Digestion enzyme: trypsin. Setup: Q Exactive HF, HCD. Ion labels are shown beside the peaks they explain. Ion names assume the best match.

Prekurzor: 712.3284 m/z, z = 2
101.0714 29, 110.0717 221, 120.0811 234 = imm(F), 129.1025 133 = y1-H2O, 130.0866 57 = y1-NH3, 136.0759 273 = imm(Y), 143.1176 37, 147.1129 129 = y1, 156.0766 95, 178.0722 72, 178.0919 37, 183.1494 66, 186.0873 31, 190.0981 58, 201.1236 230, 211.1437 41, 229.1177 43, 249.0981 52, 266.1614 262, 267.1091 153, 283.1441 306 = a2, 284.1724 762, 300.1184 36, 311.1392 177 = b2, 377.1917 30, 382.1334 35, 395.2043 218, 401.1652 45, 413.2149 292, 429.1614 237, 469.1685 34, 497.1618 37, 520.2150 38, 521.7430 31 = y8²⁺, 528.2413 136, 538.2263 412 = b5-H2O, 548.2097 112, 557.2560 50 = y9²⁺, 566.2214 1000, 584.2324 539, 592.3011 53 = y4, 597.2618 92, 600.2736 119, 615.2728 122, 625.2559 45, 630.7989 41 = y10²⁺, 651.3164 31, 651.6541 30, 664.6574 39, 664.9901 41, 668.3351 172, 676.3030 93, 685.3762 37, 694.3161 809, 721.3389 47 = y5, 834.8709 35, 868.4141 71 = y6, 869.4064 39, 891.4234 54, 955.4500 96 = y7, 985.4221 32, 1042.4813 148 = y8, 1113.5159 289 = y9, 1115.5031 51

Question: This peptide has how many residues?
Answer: It contains 11 residues.

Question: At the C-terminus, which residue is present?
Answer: K, lysine.

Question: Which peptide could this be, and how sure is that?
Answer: YFASSFEWCRK, probability 99%